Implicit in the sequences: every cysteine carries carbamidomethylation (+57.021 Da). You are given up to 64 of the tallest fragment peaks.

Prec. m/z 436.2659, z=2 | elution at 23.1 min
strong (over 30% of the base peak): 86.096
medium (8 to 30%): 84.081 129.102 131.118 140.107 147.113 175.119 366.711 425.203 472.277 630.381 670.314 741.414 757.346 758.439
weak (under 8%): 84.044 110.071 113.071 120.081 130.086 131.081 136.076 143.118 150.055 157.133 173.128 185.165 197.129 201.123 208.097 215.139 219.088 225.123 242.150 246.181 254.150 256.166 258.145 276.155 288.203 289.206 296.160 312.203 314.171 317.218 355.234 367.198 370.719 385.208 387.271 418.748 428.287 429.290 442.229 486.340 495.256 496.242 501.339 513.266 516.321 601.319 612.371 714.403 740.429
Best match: IQEK(+56.03)AVK
ID confidence: probable, 90%
Also possible: none in contention
Mods: propionylation on K4
Theoretical neutral mass: 870.5175 Da
Precursor error: -0.3 ppm
Explained intensity: 59%
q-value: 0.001
Taxon: Homo sapiens
Measured neutral mass: 870.517 Da
Assigned peaks: {"Imm-L/I": 86.10, "y5": 630.38, "y6": 758.44, "y6-NH3": 741.41, "y1": 147.11, "y1-H2O": 129.10, "Imm-K-NH3": 84.08, "y4": 501.34, "y3": 317.22, "int. EK(+56.03)A": 385.21, "b2": 242.15, "int. EK(+56.03)A-H2O": 367.20, "y1-NH3": 130.09, "y6-H2O²⁺": 370.72, "b2-NH3": 225.12, "y2": 246.18, "y6-H2O": 740.43, "int. EK(+56.03)-H2O": 296.16, "y5-H2O": 612.37, "int. QEK(+56.03)A": 513.27, "int. QEK(+56.03)": 442.23, "int. EK(+56.03)": 314.17, "int. K(+56.03)AV": 355.23, "Imm-E-H2O": 84.04, "int. K(+56.03)A": 256.17}

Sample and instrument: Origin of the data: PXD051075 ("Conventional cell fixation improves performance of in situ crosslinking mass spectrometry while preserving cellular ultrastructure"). Species in the dataset: Escherichia coli and Homo sapiens. The sample: strain: A549; material: cells; treatment: 4% formaldehyde fixation; dose: 1 mM labeling reagent; time: 30 min labeling; medium: Ham's F-12K with 10% FBS. The sample was digested using trypsin. Peptides were fragmented with HCD and the spectra were recorded on Orbitrap Eclipse.